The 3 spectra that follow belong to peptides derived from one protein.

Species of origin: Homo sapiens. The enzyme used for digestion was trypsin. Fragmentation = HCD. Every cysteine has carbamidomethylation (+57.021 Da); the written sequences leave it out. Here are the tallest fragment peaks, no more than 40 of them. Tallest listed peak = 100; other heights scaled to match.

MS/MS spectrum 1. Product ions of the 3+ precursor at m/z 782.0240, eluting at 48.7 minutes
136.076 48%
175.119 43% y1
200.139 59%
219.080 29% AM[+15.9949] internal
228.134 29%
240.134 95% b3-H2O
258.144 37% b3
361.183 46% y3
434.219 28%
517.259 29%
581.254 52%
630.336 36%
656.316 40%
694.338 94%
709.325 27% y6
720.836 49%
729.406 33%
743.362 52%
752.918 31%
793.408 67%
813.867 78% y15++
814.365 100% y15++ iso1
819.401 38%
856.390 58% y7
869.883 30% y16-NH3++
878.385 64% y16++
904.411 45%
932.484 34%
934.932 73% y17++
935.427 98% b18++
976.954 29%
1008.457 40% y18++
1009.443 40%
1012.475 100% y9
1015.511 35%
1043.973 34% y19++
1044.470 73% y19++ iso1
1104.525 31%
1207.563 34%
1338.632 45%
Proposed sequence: GTVAM[+15.9949]LEGTFDGHGVFFSNGER
Chance of being right: 0.99

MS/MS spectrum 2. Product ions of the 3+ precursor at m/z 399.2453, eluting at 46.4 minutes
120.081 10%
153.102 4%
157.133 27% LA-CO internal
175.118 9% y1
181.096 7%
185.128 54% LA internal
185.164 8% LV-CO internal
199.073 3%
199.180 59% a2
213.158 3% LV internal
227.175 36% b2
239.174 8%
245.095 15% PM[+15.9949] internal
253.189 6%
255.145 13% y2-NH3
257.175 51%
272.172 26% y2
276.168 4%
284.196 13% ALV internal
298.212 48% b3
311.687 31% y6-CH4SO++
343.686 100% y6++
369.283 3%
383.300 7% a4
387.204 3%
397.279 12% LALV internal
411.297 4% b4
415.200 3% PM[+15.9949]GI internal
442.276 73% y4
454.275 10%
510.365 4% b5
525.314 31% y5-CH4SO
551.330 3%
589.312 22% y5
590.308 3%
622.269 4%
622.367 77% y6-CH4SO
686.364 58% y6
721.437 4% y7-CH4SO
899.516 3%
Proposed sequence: LLALVPM[+15.9949]GIPR
Chance of being right: 0.99

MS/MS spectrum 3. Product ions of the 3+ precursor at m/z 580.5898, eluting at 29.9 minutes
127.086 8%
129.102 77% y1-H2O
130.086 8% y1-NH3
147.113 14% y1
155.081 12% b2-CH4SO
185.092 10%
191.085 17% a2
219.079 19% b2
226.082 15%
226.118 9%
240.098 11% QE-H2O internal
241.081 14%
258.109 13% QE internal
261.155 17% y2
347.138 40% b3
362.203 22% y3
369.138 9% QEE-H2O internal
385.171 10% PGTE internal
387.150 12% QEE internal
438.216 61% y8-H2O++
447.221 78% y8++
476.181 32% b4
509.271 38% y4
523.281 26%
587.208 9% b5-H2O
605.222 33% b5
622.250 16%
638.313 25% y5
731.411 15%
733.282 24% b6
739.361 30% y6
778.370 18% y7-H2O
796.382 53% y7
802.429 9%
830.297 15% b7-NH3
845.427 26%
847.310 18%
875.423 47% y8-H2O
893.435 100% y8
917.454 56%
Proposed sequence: M[+15.9949]AQEEQNPGTEFTNK
Chance of being right: 0.99

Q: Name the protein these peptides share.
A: Cytochrome P450 2S1 (CYP2S1, Q96SQ9).

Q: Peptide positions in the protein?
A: GTVAMLEGTFDGHGVFFSNGER (102-123), MAQEEQNPGTEFTNK (276-290), LLALVPMGIPR (363-373).

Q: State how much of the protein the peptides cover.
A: 48/504 residues (10%).